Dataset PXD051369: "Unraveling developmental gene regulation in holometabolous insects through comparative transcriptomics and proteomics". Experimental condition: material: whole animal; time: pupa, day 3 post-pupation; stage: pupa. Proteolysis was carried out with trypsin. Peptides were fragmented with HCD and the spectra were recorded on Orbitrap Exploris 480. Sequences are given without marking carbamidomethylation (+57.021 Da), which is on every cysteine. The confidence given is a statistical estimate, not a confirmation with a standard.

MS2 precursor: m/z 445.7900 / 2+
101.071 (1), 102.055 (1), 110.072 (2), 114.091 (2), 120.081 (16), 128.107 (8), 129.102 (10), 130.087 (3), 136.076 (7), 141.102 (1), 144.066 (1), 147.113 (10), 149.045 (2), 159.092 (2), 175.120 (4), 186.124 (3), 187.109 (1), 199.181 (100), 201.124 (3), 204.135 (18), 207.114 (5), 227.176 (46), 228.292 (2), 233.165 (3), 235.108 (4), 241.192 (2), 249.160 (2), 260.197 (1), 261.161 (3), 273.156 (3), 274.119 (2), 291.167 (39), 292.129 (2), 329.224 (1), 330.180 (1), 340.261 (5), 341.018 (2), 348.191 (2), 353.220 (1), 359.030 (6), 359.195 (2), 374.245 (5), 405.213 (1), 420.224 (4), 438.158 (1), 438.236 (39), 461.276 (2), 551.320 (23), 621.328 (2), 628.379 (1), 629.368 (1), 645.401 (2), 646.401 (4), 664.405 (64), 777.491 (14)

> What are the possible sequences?
IILLFSGK - 99%

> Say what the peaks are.
immonium F: 120.081
y1-H2O+: 129.102
y1-NH3+: 130.087
y1+: 147.113
y2-H2O+: 186.124
y2-NH3+: 187.109
a2+: 199.181
y2+: 204.135
int. FS-CO: 207.114
b2+: 227.176
int. LF-CO: 233.165
int. FS: 235.108
int. LF: 261.161
y3-H2O+: 273.156
int. FSG-H2O: 274.119
y3+: 291.167
int. FSG: 292.129
int. LFS-H2O: 330.180
b3+: 340.261
int. LFS: 348.191
int. LLF: 374.245
int. LFSG: 405.213
y4-H2O+: 420.224
y4+: 438.236
int. LLFS: 461.276
y5+: 551.320
y6+: 664.405
y7+: 777.491

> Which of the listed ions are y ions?
y1, y2, y3, y4, y5, y6 and y7.